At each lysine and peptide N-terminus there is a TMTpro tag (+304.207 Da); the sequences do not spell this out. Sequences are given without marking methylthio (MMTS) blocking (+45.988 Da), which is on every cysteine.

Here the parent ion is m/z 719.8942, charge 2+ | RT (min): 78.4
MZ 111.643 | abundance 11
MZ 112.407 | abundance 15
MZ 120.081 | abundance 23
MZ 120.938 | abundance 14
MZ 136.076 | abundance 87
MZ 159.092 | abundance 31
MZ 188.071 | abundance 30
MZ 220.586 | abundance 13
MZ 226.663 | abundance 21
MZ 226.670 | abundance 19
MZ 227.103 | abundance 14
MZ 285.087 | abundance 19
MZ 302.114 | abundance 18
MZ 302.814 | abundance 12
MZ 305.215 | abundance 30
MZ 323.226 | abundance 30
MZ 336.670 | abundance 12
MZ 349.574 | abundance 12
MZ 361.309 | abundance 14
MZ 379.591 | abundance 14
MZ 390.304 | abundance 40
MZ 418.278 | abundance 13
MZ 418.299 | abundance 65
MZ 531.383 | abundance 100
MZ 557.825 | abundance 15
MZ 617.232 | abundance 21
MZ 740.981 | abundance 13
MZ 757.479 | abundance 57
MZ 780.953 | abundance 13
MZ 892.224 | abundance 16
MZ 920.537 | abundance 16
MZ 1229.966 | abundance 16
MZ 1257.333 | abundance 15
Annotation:
418.299  b1
531.383  b2
757.479  b4
920.537  b5
302.114  y2-17
390.304  a1
227.103  internal-PE
136.076  immonium Y
159.092  immonium W
305.215  intact tag
Candidates:
#1 ILPEYLSNW, 98%
Modifications: only the fixed ones
Share of listed intensity explained: 55%
Bond coverage: 4 of 8
From protein: Apoptosis-inducing factor 1, mitochondrial (AIFM1, O95831)
Taxon: Homo sapiens
Termini: one end was not made by the enzyme

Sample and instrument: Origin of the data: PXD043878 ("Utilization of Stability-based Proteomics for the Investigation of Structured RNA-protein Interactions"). The sample analysed here came from Homo sapiens. The sample: strain: LNCaP; material: nuclear lysate. The proteins had been digested by trypsin. The instrument was Orbitrap Exploris 480, and the fragmentation method was HCD.